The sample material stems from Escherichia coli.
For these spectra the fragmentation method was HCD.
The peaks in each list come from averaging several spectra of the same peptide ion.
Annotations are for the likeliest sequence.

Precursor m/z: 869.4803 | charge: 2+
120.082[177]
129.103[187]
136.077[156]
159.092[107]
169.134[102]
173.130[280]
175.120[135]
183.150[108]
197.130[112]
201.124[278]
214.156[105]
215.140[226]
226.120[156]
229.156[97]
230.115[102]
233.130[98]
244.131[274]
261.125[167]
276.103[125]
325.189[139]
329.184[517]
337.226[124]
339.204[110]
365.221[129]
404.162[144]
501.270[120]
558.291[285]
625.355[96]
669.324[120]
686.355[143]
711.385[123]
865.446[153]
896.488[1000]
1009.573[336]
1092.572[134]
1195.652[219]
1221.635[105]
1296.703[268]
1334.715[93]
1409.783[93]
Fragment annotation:
y8 896.49
b3 329.18
y9 1009.57
y5 558.29
a2 173.13
b2 201.12
y11 1296.70
internal IT 215.14
y10 1195.65
y1-H2O 129.10
y6 686.36
b6-H2O 711.39
y4 501.27
y6-NH3 669.32
internal IT-H2O 197.13
internal PIQ 339.20
immonium W 159.09
y12 1409.78
Proposed sequence: SIQITWLPIQGPEQK
Assignment confidence: firm, 99%
Close rivals: none
Modifications: none | Formula: C80H128N20O23 | Cleavages seen: 9 of 14